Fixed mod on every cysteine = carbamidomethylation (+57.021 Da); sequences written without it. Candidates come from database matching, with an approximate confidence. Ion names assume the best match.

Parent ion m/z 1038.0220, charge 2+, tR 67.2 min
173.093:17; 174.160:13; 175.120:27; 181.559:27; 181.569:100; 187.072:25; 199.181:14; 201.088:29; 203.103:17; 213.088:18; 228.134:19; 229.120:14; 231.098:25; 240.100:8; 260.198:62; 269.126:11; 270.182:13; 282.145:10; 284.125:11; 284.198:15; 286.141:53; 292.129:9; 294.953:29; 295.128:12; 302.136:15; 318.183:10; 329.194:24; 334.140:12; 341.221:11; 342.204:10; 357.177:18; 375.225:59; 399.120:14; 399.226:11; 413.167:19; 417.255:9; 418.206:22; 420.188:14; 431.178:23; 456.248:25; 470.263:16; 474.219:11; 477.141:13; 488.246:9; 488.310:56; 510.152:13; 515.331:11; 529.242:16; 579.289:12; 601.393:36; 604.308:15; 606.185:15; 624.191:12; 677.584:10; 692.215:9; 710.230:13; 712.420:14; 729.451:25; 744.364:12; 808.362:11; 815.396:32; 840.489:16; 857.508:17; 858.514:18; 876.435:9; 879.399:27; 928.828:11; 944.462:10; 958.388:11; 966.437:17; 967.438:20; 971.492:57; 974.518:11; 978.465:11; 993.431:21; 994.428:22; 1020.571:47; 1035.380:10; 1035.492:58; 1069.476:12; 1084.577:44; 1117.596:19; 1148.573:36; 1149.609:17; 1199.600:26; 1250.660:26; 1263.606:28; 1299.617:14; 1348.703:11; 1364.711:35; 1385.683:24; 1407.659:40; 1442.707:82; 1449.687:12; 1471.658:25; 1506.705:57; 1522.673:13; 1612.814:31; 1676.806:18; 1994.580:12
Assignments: y15-CH4SO = 1442.71, y11 = 1035.49, y11-CH4SO = 971.49, y15 = 1506.71, b3 = 286.14, y12-CH4SO = 1084.58, y12 = 1148.57, y16-CH4SO = 1612.81, y13 = 1263.61, y1 = 175.12, y9 = 879.40, y13-CH4SO = 1199.60, b2 = 187.07, y14-CH4SO = 1385.68, y4 = 418.21, y16 = 1676.81, y6 = 604.31, y8-CH4SO = 744.36, y14 = 1449.69, b4 = 399.23, y8 = 808.36, y10 = 978.47
Top hit: GEVIK[Acetyl]GWDIGVAGM[Oxidation]SVGGER, probability 99%
PTMs: acetylation on K5 and oxidation on M14 | Formula: C89H143N25O30S | Calculated monoisotopic mass: 2074.0153 Da | Error: +6.8 ppm | Matched intensity: 31% | Source protein: Peptidyl-prolyl cis-trans isomerase (FPR3, P38911) | Organism: Saccharomyces cerevisiae

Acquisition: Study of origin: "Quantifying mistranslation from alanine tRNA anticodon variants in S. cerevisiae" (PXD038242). The sample was sourced from Saccharomyces cerevisiae. The sample: material: cells; medium: medium lacking leucine and uracil. Protein cleavage by trypsin. These are HCD spectra acquired on Orbitrap Eclipse.